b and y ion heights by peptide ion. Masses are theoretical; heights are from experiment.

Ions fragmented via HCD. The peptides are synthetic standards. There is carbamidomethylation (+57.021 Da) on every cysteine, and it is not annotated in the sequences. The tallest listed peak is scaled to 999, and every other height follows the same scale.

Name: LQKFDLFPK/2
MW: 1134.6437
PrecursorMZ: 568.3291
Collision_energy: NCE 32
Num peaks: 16
147.113 158 y1
242.150 376 b2
244.166 999 y2
370.245 19 b3
391.234 128 y3
447.758 154 y7²⁺
504.318 147 y4
511.787 52 y8²⁺
517.313 45 b4
619.345 141 y5
632.340 62 b5
745.424 52 b6
766.413 428 y6
892.493 99 b7
894.508 711 y7
1022.567 51 y8

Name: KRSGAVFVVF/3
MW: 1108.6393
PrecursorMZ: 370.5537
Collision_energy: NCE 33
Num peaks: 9
166.086 999 y1
265.155 61 y2
285.203 84 b2
300.185 56 b6²⁺
373.719 126 b7²⁺
500.294 71 b5
599.362 423 b6
746.431 629 b7
845.499 230 b8

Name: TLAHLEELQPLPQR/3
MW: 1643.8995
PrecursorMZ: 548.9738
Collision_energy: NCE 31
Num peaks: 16
175.119 53 y1
200.619 19 y3²⁺
215.139 37 b2
305.687 90 y5²⁺
397.706 54 b7²⁺
400.230 388 y3
423.235 38 b4
454.248 48 b8²⁺
513.314 30 y4
518.277 15 b9²⁺
536.319 64 b5
610.367 999 y5
665.362 73 b6
794.404 401 b7
907.488 181 b8
1035.547 87 b9

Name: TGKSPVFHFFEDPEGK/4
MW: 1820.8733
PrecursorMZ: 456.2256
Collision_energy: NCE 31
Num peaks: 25
147.113 218 y1
159.076 73 b2
204.134 577 y2
215.618 603 y4²⁺
236.132 78 b5²⁺
287.171 106 b3
333.177 251 y3
374.203 351 b4
427.730 435 b8²⁺
430.230 999 y4
471.256 146 b5
501.264 399 b9²⁺
545.257 113 y5
553.251 48 y9²⁺
570.325 25 b6
574.798 217 b10²⁺
626.785 22 y10²⁺
639.319 131 b11²⁺
674.299 18 y6
696.833 139 b12²⁺
717.393 148 b7
768.362 17 y13²⁺
821.368 54 y7
854.452 95 b8
968.436 78 y8

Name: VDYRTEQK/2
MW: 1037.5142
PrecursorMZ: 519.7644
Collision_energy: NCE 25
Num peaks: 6
147.113 38 y1
215.103 31 b2
275.171 123 y2
412.717 999 y6²⁺
764.357 185 b6
892.416 95 b7

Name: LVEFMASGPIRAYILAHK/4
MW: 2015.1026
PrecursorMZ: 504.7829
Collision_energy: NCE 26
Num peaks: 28
147.113 40 y1
213.160 282 b2
234.650 9 y4²⁺
284.172 59 y2
342.202 108 b3
355.209 51 y3
372.724 10 y6²⁺
394.577 103 y10³⁺
413.584 57 y11³⁺
442.594 101 y12³⁺
466.273 29 y13³⁺
468.293 105 y4
486.293 37 y8²⁺
489.271 155 b4
509.954 45 y14³⁺
542.835 14 y9²⁺
558.976 37 y15³⁺
581.377 47 y5
591.361 364 y10²⁺
601.991 50 y16³⁺
619.872 512 y11²⁺
635.013 12 y17³⁺
663.388 999 y12²⁺
691.348 57 b6
698.907 734 y13²⁺
764.427 301 y14²⁺
837.961 95 y15²⁺
902.482 14 y16²⁺